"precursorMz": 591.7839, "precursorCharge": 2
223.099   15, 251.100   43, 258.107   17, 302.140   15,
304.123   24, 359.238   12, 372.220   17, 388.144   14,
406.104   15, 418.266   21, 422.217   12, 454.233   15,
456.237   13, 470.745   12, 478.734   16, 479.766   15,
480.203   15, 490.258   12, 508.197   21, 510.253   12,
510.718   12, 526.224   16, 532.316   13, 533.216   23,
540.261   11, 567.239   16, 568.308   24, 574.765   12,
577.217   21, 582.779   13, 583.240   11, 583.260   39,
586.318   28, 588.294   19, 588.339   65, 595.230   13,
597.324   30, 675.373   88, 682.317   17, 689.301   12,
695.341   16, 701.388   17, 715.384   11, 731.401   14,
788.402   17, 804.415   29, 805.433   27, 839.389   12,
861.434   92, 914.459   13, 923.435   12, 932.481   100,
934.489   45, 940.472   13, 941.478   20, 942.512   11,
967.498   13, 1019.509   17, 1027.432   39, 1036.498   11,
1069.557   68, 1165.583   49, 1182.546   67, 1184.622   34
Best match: YSAGESGTAIAR, probability 99%
Error: -12.2 ppm; Matched intensity: 40%; Observed mass: 1181.553 Da; Residues whose order the peaks leave open: G7-A9, I10-R12
Peak labels: y10 = 932.481, y9 = 861.434, y7 = 675.373, y6 = 588.339, b2 = 251.100, y8 = 804.415, b3-H2O = 304.123, b5 = 508.197, b6-H2O = 577.217, internal-AGE = 258.107, y11 = 1019.509, a6 = 567.239, a5 = 480.203, precursor-H2O^2+ = 582.779, y10-H2O = 914.459, b6 = 595.230, y3 = 359.238, y9-H2O^2+ = 422.217, y11^2+ = 510.253

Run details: The proteins were cleaved with trypsin.